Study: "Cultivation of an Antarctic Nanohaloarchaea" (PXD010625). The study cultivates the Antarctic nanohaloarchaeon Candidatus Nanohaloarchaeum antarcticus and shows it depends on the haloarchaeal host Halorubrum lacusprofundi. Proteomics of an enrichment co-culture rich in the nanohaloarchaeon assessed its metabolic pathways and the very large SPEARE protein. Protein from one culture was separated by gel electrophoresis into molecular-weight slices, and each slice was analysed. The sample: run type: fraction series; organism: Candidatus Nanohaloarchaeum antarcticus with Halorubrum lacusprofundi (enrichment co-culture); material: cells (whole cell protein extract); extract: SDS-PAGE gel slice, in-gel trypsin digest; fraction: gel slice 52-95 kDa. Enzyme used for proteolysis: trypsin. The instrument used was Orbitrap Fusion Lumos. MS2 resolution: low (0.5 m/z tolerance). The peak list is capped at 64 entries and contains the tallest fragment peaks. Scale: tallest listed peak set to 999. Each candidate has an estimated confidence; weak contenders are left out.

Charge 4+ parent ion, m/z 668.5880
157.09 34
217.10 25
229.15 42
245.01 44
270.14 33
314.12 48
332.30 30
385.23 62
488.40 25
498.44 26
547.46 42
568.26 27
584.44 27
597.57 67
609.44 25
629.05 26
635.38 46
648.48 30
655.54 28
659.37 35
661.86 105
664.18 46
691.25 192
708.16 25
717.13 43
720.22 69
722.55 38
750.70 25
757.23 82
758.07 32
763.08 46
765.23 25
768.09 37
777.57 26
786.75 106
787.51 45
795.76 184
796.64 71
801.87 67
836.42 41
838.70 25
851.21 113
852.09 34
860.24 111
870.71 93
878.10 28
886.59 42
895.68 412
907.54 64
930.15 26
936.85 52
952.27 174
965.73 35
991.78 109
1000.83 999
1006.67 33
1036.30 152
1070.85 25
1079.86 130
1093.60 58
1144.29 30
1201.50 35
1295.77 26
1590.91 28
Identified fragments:
y8 907.54
y15 1590.91
y16 2+ +Q 860.24
y17 2+ +A 895.68
y18 2+ +L 952.27
y19 2+ +P 1000.83
y20 2+ +A 1036.30
y20 3+ 691.25
y21 2+ +S 1079.86
y22 2+ +E 1144.29
y23 2+ +D 1201.50
b2 +GV 157.09
b3 +L 270.14
b4 +D 385.23
y15-H2O 2+ 786.75
y16-H2O 2+ 851.21
y19-H2O 2+ 991.78
y22-H2O 3+ 757.23
y15 2+ or y23-H2O 3+ 795.76
Candidate: GVLDESAPLAQGSHSDSILYRVDGGK
P(correct): 90%
Other candidates: none close
PTMs: none
Calculated mass: 2670.3249 Da
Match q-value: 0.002
Precursor neutral mass: 2670.323 Da